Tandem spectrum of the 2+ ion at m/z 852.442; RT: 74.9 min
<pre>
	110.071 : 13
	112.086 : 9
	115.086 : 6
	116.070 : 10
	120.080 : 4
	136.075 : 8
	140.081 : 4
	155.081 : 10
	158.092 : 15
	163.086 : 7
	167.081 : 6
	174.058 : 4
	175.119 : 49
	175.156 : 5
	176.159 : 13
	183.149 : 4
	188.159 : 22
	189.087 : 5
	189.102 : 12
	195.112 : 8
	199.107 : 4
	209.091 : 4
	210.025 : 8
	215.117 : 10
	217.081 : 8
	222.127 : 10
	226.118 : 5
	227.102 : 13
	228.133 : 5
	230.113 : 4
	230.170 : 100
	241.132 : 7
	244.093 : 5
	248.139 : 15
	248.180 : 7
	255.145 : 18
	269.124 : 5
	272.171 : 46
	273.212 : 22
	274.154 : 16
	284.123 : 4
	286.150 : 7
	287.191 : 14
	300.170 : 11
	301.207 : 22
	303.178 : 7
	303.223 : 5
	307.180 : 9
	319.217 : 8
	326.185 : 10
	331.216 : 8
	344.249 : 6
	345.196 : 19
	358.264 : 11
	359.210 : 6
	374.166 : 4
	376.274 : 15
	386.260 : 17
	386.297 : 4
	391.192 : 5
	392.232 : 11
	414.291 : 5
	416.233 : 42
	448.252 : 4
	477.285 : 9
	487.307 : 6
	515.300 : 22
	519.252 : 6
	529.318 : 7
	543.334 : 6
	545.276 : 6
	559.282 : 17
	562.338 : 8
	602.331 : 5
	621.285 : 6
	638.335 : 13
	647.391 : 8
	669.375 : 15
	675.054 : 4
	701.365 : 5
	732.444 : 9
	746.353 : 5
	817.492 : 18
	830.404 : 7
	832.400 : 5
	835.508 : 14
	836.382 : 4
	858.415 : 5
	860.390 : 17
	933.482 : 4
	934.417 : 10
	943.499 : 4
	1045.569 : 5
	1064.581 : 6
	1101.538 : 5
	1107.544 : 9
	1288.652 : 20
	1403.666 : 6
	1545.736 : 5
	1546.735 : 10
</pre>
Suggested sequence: [+229.1629]-AN[+0.9840]ENSNIQVLSER
Conf.: near certain
PTMs: a TMT 6/10/11-plex tag on the N-terminus and deamidation on N2
Backbone bonds with an ion: 9 of 12
Protein: Pre-mRNA 3'-end-processing factor FIP1 (FIP1L1, Q6UN15)
Position in protein: 332-344
Taxon: Homo sapiens
Precursor neutral mass: 1702.869 Da
Peak identities: 175.119 -> y1 +R | 391.192 -> y3 +SE | 1045.569 -> y9 | 1288.652 -> y11 +EN | 1403.666 -> y12 +N[+0.9840] | 301.207 -> b1 +[+229.1629]-A | 416.233 -> b2 +N[+0.9840] | 545.276 -> b3 +E | 746.353 -> b5 +NS | 860.390 -> b6 +N | 1101.538 -> b8 +IQ | 158.092 -> y1-NH3 | 286.150 -> y2-H2O | 374.166 -> y3-NH3 | 273.212 -> a1 | 832.400 -> a6 | 112.086 -> immonium R-NH3 | 230.170 -> whole tag

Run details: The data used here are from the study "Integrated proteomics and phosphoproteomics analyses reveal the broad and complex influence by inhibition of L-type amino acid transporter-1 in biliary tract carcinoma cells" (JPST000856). Organism: Homo sapiens. Conditions of this sample: strain: KKU-213; material: biliary tract cancer cells; extract: whole proteome. Digest: trypsin. Mass spectrometer used: Q Exactive.